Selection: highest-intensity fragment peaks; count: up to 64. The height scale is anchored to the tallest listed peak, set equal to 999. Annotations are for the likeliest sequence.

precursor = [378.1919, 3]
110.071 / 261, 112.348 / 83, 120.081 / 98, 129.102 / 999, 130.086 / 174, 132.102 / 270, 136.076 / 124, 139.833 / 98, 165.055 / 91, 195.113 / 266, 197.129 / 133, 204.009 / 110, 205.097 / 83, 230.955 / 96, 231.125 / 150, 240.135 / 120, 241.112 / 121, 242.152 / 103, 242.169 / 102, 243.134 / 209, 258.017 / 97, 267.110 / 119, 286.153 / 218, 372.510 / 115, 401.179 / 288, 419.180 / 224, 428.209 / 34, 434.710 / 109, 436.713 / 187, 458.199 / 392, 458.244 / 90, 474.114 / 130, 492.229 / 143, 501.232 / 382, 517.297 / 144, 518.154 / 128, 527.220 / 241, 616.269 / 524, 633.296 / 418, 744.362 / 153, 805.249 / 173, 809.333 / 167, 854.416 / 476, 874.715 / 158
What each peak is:
y1: 132.102
y2-H2O: 243.134
b2: 286.153
b3: 401.179
b8²⁺: 436.713
b4: 458.199
b9-H2O²⁺: 492.229
b9²⁺: 501.232
y4: 517.297
b5-H2O: 527.220
b6: 616.269
b7: 744.362
b8-H2O: 854.416
Assignment: REDGSAKQEL
Chance of being right: 0.99
Alternative assignments: -
Modified residues: none
Chemical formula: C45H77N15O19
Intensity explained: 41%
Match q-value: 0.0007
Measured neutral mass: 1131.554 Da
Order not fixed by the main ion series: R1-E2, S5-A6

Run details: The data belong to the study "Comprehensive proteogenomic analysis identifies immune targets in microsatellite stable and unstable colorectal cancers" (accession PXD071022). Derived from Homo sapiens. Experimental condition: material: primary tumor tissue (colon); clinical group: colorectal adenocarcinoma; extract: HLA class I peptides (W6/32 immunoprecipitation). The peptides were not produced by a protease digestion step. Instrument = Orbitrap Ascend.